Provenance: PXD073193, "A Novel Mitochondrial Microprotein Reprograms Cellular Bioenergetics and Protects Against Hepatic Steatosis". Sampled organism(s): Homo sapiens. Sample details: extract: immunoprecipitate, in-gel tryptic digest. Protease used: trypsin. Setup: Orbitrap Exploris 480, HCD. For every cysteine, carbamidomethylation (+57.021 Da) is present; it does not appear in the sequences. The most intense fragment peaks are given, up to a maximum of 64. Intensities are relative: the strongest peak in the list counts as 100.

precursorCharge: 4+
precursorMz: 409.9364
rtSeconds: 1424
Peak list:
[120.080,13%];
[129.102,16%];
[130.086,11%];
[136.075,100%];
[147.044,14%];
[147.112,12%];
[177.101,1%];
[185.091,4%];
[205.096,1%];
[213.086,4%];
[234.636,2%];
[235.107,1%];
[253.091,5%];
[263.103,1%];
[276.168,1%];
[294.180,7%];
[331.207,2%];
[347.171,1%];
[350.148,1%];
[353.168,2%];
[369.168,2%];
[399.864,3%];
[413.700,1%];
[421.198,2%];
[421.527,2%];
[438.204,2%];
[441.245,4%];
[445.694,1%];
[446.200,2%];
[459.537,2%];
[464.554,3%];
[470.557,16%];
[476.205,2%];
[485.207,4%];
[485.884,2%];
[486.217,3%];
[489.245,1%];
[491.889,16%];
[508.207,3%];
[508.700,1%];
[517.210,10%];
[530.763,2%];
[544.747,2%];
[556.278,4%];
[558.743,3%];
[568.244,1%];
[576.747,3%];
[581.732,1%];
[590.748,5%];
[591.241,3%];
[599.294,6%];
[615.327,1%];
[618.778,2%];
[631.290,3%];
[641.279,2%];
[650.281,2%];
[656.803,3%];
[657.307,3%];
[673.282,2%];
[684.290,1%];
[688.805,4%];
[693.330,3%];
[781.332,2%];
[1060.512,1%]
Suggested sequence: YPDHM(ox)K(fo)QHDFFK
ID confidence: strong, 85%
Alternative assignments: none
PTMs: oxidation on M5 and formylation on K6
Theoretical neutral mass: 1635.7140 Da
Intensity explained: 68%
Backbone bonds with an ion: 9 of 11
Source protein: Green fluorescent protein (GFP, P42212)
Residues: 74-85
Peak labels: 147.112 -> y1, 294.180 -> y2, 441.245 -> y3, 556.278 -> y4, 693.330 -> y5, 347.171 -> y5^2, 489.245 -> y7^2, 631.290 -> y9^2, 421.198 -> y9^3, 688.805 -> y10^2, 459.537 -> y10^3, 491.889 -> y11^3, 369.168 -> y11^4, 129.102 -> y1-18, 130.086 -> y1-17, 276.168 -> y2-18, 1060.512 -> y8-64, 599.294 -> y9-64^2, 656.803 -> y10-64^2, 185.091 -> internal PD-28, 213.086 -> internal PD, 235.107 -> internal DF-28, 253.091 -> internal DH, 263.103 -> internal DF, 781.332 -> internal PDHM(ox)K(fo)Q, 120.080 -> imm. F, 136.075 -> imm. Y, 657.307 -> y10-64^2 isotope